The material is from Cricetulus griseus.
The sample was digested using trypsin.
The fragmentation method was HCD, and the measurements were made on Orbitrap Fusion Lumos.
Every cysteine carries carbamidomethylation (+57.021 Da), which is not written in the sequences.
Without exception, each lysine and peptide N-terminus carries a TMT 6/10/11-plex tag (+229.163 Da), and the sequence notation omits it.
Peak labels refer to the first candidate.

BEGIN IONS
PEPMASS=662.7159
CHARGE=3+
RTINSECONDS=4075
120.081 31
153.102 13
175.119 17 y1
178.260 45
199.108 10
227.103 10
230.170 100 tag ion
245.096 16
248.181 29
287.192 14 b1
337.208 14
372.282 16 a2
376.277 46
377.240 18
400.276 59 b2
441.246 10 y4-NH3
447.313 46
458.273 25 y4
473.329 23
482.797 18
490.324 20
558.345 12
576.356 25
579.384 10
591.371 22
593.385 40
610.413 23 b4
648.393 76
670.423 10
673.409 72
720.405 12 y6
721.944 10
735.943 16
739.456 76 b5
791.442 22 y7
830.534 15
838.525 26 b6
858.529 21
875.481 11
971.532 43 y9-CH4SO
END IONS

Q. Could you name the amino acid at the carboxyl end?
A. Arginine, symbol R.

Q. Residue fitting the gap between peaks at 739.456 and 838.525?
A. The distance between the peaks is 99.069, which fits the residue mass of valine (V), 99.068.

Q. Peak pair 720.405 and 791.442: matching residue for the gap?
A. The residue matching the gap of 71.037 is alanine (A), residue mass 71.037.

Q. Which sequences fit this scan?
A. GIPIEVIPM(ox)AYVPVSR (prob. 99%)

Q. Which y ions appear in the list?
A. y1, y4, y6 and y7.